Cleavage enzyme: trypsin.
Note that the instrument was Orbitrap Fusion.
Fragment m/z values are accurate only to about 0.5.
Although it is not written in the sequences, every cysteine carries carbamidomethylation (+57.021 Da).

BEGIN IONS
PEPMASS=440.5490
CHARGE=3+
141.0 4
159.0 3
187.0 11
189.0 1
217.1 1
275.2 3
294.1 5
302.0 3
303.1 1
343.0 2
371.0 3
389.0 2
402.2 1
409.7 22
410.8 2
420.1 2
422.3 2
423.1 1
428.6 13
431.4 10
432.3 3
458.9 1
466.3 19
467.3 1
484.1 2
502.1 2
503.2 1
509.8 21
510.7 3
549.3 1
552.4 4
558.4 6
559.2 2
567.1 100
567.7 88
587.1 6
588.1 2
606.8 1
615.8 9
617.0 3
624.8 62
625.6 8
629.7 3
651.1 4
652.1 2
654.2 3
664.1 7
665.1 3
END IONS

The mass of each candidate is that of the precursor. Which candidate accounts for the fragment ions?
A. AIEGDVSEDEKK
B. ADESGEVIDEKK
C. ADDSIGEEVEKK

C
Totals of matched b and y ions: 4 for A, 7 for B and 13 for C.

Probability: 0.99
What each peak is:
- 275.2: y2
- 466.3: y8++
- 509.8: y9++
- 567.1: y10++
- 624.8: y11++
- 187.0: b2
- 302.0: b3
- 615.8: y11-H2O++
- 159.0: a2